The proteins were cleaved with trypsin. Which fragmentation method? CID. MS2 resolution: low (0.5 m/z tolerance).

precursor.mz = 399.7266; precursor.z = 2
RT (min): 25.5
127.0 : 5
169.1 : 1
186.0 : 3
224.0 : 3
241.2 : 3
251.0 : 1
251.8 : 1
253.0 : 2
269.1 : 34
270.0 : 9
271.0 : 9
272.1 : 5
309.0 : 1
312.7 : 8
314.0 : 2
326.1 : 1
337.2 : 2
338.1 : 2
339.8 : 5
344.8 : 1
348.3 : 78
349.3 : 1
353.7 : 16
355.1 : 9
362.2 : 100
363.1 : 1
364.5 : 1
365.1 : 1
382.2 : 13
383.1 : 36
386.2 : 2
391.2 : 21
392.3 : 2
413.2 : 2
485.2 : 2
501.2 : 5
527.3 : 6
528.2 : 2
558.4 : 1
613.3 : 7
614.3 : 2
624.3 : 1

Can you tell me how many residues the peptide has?
Peptide length = 8 residues.

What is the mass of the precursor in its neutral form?
A neutral mass of 797.439 Da follows from (m/z − 1.00728) × 2.

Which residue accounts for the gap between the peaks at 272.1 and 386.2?
The match is asparagine (N): gap 114.1, residue mass 114.0.

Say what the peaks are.
272.1 → y3 +PVG
386.2 → y4 +N
613.3 → y6 +KV
186.0 → b2 +GQ
527.3 → b5 +KVN
312.7 → b6^2+ +P
362.2 → b7^2+ +V
528.2 → b5 M+1
614.3 → y6 M+1

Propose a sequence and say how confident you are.
GQKVNPVG - 99%

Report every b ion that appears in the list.
b2, b5, b6 and b7.

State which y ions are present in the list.
y3, y4 and y6.

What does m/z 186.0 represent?
The peak at m/z 186.0 is the ion b2, which here means the first 2 residues (GQ), charge 1+.

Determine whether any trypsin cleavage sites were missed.
1, on the C-terminal side of K3.